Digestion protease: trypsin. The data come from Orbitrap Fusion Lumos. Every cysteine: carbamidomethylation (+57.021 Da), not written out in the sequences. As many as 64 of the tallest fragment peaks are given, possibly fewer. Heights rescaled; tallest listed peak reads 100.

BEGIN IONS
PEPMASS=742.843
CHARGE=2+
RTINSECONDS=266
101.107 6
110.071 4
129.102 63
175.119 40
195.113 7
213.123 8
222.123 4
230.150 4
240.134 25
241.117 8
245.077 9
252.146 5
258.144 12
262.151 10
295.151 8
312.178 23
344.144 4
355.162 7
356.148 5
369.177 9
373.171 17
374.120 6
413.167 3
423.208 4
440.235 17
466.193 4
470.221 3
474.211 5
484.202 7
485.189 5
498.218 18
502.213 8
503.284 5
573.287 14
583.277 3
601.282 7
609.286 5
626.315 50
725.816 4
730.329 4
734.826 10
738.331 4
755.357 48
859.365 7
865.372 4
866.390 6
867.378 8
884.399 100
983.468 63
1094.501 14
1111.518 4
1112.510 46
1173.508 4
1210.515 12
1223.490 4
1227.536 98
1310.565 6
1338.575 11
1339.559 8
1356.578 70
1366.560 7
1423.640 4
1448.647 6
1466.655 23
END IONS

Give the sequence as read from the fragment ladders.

The precursor has m/z 742.843 and charge 2+, which gives a neutral mass of 1483.671 Da.

y ions: C-terminus first, starting mass water plus a proton (19.018):
y1 175.119: +156.101 = R
y2 312.178: +137.059 = H
y3 440.235: +128.057 = Q
y4 626.315: +186.080 = W
y5 755.357: +129.042 = E
y6 884.399: +129.042 = E
y7 983.468: +99.069 = V
y8 1112.510: +129.042 = E
y9 1227.536: +115.026 = D
y10 1356.578: +129.042 = E
Delta (MH+ - last y): 128.10 = K

Take a proton (1.007) as the start and read the b series from the N-terminus:
b2 258.144: +257.137 = tentatively E + K, or R + T, order unknown
b3 373.171: +115.027 = D
b4 502.213: +129.042 = E
b5 601.282: +99.069 = V
b6 730.329: +129.047 = E
b7 859.365: +129.036 = E
b9 1173.508: +314.143 = tentatively Q + W, order unknown
b10 1310.565: +137.057 = H
Last b ion to whole peptide (MH+, less water): 156.10 = R

The peptide in the match is KEDEVEEWQHR, at 1483.669 Da by calculation.

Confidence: secure
Labelled peaks:
175.119	y1
312.178	y2
440.235	y3
626.315	y4
755.357	y5
884.399	y6
983.468	y7
1112.510	y8
1227.536	y9
1356.578	y10
258.144	b2
373.171	b3
502.213	b4
601.282	b5
730.329	b6
859.365	b7
1173.508	b9
1310.565	b10
295.151	y2-NH3
423.208	y3-NH3
609.286	y4-NH3
738.331	y5-NH3
369.177	y5-H2O++
866.390	y6-H2O
867.378	y6-NH3
1094.501	y8-H2O
1210.515	y9-NH3
1338.575	y10-H2O
1339.559	y10-NH3
240.134	b2-H2O
241.117	b2-NH3
355.162	b3-H2O
356.148	b3-NH3
484.202	b4-H2O
485.189	b4-NH3
101.107	a1
230.150	a2
573.287	a5
245.077	int ED
344.144	int DEV
374.120	int EDE
110.071	imm H